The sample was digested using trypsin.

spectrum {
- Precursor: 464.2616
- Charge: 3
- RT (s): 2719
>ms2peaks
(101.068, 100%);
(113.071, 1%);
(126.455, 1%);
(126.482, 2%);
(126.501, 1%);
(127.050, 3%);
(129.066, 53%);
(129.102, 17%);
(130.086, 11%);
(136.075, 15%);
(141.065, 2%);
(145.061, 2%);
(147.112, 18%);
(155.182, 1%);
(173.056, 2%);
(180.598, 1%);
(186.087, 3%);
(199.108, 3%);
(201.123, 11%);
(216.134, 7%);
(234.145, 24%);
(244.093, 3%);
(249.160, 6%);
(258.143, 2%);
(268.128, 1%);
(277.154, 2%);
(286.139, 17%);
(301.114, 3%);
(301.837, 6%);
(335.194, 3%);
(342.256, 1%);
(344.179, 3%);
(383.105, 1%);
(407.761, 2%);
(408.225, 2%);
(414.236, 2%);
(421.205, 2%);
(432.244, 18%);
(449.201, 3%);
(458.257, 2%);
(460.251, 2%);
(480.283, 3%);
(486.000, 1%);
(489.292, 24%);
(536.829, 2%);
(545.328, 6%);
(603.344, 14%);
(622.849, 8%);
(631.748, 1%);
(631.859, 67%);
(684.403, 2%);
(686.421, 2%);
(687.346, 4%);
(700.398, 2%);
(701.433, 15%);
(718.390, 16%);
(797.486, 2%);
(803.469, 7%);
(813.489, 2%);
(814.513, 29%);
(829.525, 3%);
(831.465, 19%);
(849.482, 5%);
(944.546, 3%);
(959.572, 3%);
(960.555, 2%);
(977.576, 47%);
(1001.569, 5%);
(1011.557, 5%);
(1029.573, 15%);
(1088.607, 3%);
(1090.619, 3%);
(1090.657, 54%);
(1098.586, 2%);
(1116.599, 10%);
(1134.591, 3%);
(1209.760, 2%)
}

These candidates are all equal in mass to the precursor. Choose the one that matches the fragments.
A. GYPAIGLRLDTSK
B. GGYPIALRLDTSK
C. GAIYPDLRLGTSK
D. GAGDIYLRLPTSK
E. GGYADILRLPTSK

Answer: D

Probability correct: 99%
Fragment matches: {"631.859": "y11++", "1090.657": "y9", "129.066": "b2", "977.576": "y8", "814.513": "y7", "234.145": "y2", "489.292": "y8++", "432.244": "y4", "147.112": "y1", "286.139": "int GDI", "129.102": "y1-H2O", "136.075": "Y immonium", "701.433": "y6", "603.344": "y10++", "130.086": "y1-NH3", "622.849": "y11-H2O++", "216.134": "y2-H2O", "545.328": "y5", "249.160": "int IY-CO", "959.572": "y8-H2O", "186.087": "b3", "480.283": "y8-H2O++", "199.108": "int PT", "449.201": "int GDIY", "301.114": "b4", "244.093": "int AGD", "335.194": "y3", "684.403": "y6-NH3", "536.829": "y9-H2O++", "960.555": "y8-NH3", "277.154": "int IY", "458.257": "parent-H2O+++", "797.486": "y7-NH3", "173.056": "int GD", "414.236": "y4-H2O", "145.061": "int GD-CO", "407.761": "y7++"}